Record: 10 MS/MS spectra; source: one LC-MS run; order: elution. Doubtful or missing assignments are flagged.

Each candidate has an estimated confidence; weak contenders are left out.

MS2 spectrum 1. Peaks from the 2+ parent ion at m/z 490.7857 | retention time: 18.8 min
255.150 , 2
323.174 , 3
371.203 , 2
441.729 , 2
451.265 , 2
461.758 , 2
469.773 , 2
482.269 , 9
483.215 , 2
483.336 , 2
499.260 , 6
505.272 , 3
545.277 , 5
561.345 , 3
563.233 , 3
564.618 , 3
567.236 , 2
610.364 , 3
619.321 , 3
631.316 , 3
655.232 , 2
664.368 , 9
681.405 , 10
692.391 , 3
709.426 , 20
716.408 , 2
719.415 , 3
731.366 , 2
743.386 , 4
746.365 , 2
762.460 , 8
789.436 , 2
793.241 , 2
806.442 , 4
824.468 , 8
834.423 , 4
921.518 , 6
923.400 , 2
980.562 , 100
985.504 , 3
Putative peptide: RDVQPLPR (high)
Annotated peaks:
255.150  y2-NH3
371.203  b3
482.269  precursor-NH3²⁺
499.260  b4
610.364  y5
709.426  y6
789.436  b7-NH3
806.442  b7
824.468  y7
980.562  precursor

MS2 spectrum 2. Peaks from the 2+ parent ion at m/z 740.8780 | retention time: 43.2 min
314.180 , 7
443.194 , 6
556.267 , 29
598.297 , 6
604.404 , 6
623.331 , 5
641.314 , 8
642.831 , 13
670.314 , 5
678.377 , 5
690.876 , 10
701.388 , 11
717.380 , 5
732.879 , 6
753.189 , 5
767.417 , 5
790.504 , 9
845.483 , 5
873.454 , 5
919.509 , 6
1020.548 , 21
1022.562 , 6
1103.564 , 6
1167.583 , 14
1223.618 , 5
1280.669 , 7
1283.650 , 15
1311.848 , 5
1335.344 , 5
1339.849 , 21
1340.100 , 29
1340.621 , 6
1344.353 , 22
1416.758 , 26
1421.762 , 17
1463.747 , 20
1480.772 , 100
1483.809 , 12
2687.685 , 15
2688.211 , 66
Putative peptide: EALM(+15.99)TELSTVKDK (fairly high)
Annotated peaks:
443.194  b4-H2O
919.509  y8
1020.548  y9
1167.583  y10
1280.669  y11

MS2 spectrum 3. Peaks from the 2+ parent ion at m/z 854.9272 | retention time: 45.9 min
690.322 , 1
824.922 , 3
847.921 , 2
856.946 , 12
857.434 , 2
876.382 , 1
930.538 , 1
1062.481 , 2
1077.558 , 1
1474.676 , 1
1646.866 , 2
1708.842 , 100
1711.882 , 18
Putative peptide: RFQEEADSVSQTLAK (low)
Annotated peaks:
690.322  b5
876.382  b7
1062.481  b9
1474.676  b13-NH3
1708.842  precursor

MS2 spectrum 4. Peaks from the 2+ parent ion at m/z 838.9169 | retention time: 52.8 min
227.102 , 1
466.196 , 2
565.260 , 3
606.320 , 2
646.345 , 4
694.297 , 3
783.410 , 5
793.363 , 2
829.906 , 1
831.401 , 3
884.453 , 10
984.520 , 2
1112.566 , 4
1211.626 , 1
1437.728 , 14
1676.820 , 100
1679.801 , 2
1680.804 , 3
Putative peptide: (-17.03)-QQPEVEVTHETLQR (high)
Annotated peaks:
466.196  b4
565.260  b5
606.320  y10²⁺
646.345  y5
694.297  b6
783.410  y6
793.363  b7
829.906  precursor-H2O²⁺
884.453  y7
1112.566  y9
1211.626  y10
1437.728  y12
1676.820  precursor

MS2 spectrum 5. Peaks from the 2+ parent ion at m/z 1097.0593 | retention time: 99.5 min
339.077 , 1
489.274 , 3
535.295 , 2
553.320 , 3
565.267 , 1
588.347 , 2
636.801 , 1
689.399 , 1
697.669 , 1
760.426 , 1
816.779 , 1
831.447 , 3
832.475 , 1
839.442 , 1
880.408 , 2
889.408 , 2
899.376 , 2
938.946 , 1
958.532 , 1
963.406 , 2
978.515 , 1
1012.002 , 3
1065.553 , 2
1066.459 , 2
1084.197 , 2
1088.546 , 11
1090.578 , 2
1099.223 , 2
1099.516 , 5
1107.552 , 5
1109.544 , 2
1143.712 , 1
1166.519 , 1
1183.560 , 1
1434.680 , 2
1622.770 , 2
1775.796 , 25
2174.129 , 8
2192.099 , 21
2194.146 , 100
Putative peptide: GLVSTLQSATEQM(+15.99)AATVAGSVR (fairly high)
Annotated peaks:
489.274  y5
588.347  y6
689.399  y7
760.426  y8
958.532  b10
978.515  y10
1012.002  y20²⁺
1088.546  precursor-NH3²⁺
1622.770  y16

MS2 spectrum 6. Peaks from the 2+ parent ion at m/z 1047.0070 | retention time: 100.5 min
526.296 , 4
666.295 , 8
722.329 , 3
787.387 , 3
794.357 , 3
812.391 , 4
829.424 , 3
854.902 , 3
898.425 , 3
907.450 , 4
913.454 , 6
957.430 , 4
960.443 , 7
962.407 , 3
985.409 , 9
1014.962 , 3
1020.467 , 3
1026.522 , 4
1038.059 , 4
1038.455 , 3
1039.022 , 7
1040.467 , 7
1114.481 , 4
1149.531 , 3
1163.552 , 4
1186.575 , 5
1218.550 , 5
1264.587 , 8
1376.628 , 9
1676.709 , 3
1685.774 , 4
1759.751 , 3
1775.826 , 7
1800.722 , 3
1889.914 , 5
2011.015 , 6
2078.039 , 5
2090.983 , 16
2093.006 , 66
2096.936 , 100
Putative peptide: NALNIGM(+15.99)VEEVLQSSDETK (fairly high)
Annotated peaks:
526.296  b5
666.295  y6
794.357  y7
812.391  b8-NH3
829.424  b8
907.450  y8
1186.575  b11
1264.587  y11
1889.914  y17-H2O
2093.006  precursor

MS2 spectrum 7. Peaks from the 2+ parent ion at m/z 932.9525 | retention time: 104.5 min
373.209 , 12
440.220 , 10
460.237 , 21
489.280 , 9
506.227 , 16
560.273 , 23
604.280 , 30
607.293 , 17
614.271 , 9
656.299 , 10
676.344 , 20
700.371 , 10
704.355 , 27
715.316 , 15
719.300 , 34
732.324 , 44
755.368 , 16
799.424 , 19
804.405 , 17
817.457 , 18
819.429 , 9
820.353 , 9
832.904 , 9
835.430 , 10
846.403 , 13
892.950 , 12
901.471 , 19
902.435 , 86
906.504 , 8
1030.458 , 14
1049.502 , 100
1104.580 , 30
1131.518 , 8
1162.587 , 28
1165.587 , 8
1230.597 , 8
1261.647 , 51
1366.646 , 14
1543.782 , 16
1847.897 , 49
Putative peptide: EQLQDM(+15.99)GLVDLFSPEK (fairly high)
Annotated peaks:
373.209  y3
460.237  y4
607.293  y5
614.271  b5
804.405  y14²⁺
835.430  y7
1104.580  y10
1366.646  y12
1543.782  y14-CH4SO

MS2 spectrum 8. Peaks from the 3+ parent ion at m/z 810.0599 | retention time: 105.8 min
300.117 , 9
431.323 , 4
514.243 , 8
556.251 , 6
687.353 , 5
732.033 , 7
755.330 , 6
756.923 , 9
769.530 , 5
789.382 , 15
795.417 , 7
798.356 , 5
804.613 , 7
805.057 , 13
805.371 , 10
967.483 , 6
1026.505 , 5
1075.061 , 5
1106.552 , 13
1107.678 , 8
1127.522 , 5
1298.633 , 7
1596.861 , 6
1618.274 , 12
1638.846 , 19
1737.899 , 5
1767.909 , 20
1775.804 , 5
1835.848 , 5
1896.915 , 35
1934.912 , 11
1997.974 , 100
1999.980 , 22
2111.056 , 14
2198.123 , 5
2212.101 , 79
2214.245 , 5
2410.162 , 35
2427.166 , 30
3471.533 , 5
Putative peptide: SETITEEELVGLM(+15.99)NKFVEDTK (fairly high)
Annotated peaks:
300.117  b3-H2O
514.243  b5-H2O
1106.552  y19²⁺
1127.522  y9
1638.846  y14
1767.909  y15
1896.915  y16
1997.974  y17
2111.056  y18
2212.101  y19

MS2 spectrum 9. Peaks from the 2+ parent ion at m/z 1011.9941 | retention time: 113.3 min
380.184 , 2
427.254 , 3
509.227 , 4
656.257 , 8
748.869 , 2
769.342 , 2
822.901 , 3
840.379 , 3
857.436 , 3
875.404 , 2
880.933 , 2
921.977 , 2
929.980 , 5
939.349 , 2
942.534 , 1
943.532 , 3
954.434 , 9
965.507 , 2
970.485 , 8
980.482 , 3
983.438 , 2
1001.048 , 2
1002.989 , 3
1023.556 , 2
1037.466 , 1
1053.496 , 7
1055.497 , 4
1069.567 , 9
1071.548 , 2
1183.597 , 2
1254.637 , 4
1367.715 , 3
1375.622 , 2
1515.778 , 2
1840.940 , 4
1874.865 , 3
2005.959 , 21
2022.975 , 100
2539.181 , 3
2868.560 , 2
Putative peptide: ALKNNSNDIVNAIM(+15.99)ELTM(+15.99) (fairly high)
Annotated peaks:
380.184  y3
509.227  y4
656.257  y5
748.869  b14-H2O²⁺
769.342  y6
840.379  y7
954.434  y8
970.485  b9
1002.989  precursor-H2O²⁺
1053.496  y9
1069.567  b10
1183.597  b11
1254.637  b12
1367.715  b13
1840.940  b17-NH3
2022.975  precursor

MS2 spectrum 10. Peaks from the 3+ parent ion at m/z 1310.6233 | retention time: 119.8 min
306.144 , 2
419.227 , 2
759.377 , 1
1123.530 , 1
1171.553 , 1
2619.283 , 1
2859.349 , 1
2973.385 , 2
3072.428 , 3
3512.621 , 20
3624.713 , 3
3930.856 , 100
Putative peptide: AAYIPGWVVNGEIEANPPRPEIDEDTQTTLEDFSR (low)
Annotated peaks:
306.144  b3
419.227  b4
759.377  b7
1123.530  y19²⁺
1171.553  y20-H2O²⁺
2859.349  y25
2973.385  y26
3072.428  y27
3624.713  y32

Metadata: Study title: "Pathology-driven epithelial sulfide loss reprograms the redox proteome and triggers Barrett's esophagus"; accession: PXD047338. Taxonomy: Homo sapiens. The study examines protein persulfidation and total proteome changes in esophageal epithelium across healthy squamous, reflux-exposed (GERD) and metaplastic (Barrett's esophagus) tissue from patients. Experimental models altering hydrogen sulfide levels are also used. Sample details: material: esophageal biopsy. The protease here was trypsin. The measurements were made on timsTOF Pro 2.